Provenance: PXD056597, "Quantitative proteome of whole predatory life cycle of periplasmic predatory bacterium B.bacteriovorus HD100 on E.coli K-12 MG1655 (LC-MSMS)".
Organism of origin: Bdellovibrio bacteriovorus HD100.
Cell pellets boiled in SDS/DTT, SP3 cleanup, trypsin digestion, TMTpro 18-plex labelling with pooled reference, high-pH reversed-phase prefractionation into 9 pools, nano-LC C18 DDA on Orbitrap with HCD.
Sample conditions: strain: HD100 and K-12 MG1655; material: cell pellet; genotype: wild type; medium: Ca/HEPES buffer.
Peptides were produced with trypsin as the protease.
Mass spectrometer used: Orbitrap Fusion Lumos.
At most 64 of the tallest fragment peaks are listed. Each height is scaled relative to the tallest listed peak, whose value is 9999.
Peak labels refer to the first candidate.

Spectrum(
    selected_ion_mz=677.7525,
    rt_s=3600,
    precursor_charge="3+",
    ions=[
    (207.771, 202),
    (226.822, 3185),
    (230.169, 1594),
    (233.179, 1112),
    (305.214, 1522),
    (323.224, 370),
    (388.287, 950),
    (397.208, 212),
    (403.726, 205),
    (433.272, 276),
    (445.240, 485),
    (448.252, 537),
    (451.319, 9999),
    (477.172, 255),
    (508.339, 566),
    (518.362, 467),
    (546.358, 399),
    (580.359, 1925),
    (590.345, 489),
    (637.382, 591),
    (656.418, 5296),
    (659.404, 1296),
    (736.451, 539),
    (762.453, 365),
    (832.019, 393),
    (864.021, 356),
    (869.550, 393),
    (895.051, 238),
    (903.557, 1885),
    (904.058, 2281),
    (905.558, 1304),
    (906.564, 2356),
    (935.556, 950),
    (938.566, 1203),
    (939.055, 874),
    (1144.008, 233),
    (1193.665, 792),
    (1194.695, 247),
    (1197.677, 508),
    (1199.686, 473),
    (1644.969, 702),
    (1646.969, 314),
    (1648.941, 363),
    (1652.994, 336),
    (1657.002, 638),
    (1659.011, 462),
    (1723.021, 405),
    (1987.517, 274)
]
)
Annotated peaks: y1 +K(tmtpro) at 451.319; y2 +G at 508.339; y3 +E at 637.382; y4 +V at 736.451; b2 +(tmtpro)-GA at 433.272; b3 +I at 546.358; b9(2+) at 762.453; y10-NH3 at 1652.994; a3 at 518.362; p-CH4SO(3+) at 656.418; whole tag at 305.214
Plausible peptides:
#1 (tmtpro)-GAIGM(ox)LK(tmtpro)VEGK(tmtpro) | 99%
Modified residues: a TMTpro tag on the N-terminus, oxidation on M5, a TMTpro tag on K7 and a TMTpro tag on K11; Formula: C72[13C]21H162N16[15N]6O24S; Monoisotopic mass: 2030.2380 Da; Precursor error: -1.1 ppm; Share of listed intensity explained: 40%; Cleavages seen: 6 of 10; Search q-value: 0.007; Protein's organism: Bdellovibrio bacteriovorus; Neutral mass: 2030.236 Da; Order taken from the database: G1-A2, G4-K7